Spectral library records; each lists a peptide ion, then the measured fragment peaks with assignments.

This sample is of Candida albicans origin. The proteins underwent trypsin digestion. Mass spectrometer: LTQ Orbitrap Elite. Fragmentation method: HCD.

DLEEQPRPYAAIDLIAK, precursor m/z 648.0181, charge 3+
101.072 4 Imm-Q
102.056 6 Imm-E
104.054 3
110.072 3
120.082 26
129.103 16 y1-H2O
130.087 8 y1-NH3
136.077 16 Imm-Y
141.103 4
147.114 17 y1
156.103 3
169.135 6
173.130 3
175.121 4
177.104 3
183.114 7
197.130 3
200.141 5 y2-H2O
201.125 100 a2
205.099 7
215.141 3
218.151 21 y2
219.114 6
226.156 5
228.136 3
229.120 25 b2
237.123 5
239.213 6
241.083 4 int. EE-H2O
244.167 13
247.110 4
249.161 4
251.104 5
254.164 3 int. PR
259.094 4 int. EE
267.117 3
288.137 5
306.147 7 int. YAA
331.236 6 y3
358.163 5 b3
363.119 5
423.207 4
442.738 3
444.320 5 y4
517.285 3
588.323 6
635.810 3 b11++
664.395 16 y12++
719.360 16
728.426 5 y13++
728.929 5 y13++ isotope
740.349 3
792.944 10 y14++
824.366 4
832.448 12
857.467 18 y15++
884.467 7
971.433 4
995.509 6
997.561 3
1141.573 4
1153.582 4
1270.614 7 b11
1383.709 3 b12
Confidence: 0.99